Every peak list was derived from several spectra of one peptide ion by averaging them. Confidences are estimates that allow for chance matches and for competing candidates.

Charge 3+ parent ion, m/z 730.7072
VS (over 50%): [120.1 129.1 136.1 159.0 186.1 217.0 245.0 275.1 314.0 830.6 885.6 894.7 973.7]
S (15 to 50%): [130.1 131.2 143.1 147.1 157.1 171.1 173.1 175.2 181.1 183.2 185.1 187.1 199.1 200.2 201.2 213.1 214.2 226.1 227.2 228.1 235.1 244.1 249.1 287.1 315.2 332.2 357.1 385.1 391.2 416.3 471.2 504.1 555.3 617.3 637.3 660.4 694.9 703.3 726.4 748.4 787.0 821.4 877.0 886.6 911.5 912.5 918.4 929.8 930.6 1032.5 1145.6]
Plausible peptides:
  DESAQSAIDKLNGMLINDKK - 0.99
PTMs: none
Elemental formula: C91H156N26O34S
Ions assigned:
| m/z | ion |
|---|---|
| 147.1 | y1 |
| 217.0 | a2 |
| 245.0 | b2 |
| 275.1 | y2 |
| 314.0 | b3-H2O |
| 332.2 | b3 |
| 385.1 | b4-H2O |
| 504.1 | y4 |
| 617.3 | y5 |
| 694.9 | y12²⁺ |
| 787.0 | y14²⁺ |
| 821.4 | y15-H2O²⁺ |
| 830.6 | y15²⁺ |
| 894.7 | y16²⁺ |
| 918.4 | y8 |
| 929.8 | y17²⁺ |
| 973.7 | y18²⁺ |
| 1032.5 | y9 |
| 1145.6 | y10 |

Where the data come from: Species of origin: Zea mays. These are HCD spectra. Fragment masses are of low resolution, good to about 0.5 m/z.